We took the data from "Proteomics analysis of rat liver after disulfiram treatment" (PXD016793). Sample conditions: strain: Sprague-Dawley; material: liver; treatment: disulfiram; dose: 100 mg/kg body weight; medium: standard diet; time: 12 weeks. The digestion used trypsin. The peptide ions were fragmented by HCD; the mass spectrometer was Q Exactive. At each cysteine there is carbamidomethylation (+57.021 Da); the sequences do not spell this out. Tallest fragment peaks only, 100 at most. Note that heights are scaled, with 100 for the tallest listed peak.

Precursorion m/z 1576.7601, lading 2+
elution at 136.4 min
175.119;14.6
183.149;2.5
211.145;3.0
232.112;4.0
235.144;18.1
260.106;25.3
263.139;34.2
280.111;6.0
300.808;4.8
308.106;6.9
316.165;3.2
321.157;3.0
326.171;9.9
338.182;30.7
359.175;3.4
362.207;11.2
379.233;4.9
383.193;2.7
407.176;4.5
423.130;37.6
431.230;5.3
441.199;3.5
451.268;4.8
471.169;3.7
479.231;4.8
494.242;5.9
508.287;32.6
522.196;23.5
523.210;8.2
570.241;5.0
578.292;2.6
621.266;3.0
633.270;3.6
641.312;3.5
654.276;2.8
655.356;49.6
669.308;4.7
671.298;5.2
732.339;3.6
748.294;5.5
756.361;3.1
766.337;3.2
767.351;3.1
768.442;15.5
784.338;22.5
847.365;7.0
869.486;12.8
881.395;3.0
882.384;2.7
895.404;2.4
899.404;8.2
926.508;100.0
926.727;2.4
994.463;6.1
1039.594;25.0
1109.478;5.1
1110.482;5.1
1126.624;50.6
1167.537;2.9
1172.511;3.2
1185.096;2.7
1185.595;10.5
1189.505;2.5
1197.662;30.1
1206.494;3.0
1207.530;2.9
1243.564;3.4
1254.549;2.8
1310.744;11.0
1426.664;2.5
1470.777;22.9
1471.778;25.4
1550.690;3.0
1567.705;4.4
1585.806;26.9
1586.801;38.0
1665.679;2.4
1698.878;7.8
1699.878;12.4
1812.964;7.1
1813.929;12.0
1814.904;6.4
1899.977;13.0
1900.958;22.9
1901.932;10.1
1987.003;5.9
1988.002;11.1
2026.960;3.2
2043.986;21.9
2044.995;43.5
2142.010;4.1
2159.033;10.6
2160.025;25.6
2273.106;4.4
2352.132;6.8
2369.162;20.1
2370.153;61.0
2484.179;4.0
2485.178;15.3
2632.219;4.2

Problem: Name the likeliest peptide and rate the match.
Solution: YVVCFDPLDGSSNIDCLASIGTIFGIYR, 99%

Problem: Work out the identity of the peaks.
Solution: y8 926.508, y10 1126.624, y5 655.356, y19 isotope 2044.995, y14 isotope 1586.801, internal CFD 423.130, b2 263.139, y4 508.287, y2 338.182, y11 1197.662, y14 1585.806, y20 isotope 2160.025, y13 isotope 1471.778, internal VC 260.106, y9 1039.594, y13 1470.777, b6 784.338, y19 2043.986, y22 2369.162, a2 235.144, y6 768.442, y1 175.119, y17 1899.977, y7 869.486, y15 isotope 1699.878, b3 362.207, y18 isotope 1988.002, y12 1310.744, y20 2159.033, internal DPL 326.171, y15 1698.878, internal CF 308.106, y22-NH3 2352.132, b8 994.463, internal CF-CO 280.111, y18 1987.003, b9 isotope 1110.482, b9 1109.478, y3 451.268, b5 669.308, internal VCF 407.176, b14 1567.705, y20-NH3 2142.010, internal VC-CO 232.112, y23 2484.179, a5 641.312, internal DPLD 441.199, internal VVC 359.175, y19-NH3 2026.960, internal PL 211.145, b7 881.395, b14-NH3 1550.690, y2-NH3 321.157, y22 2+ 1185.096, internal PLDG 383.193, internal PL-CO 183.149

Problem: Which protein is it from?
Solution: Fructose-1,6-bisphosphatase 1 (Fbp1, P19112), residues 114 to 141.

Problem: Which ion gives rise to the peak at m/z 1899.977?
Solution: The signal at m/z 1899.977 is annotated y17: the last 17 residues (SNIDCLASIGTIFGIYR), charge 1+.

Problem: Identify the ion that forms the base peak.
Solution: Peak m/z 926.508 -> y8: the last 8 residues (GTIFGIYR), charge 1+.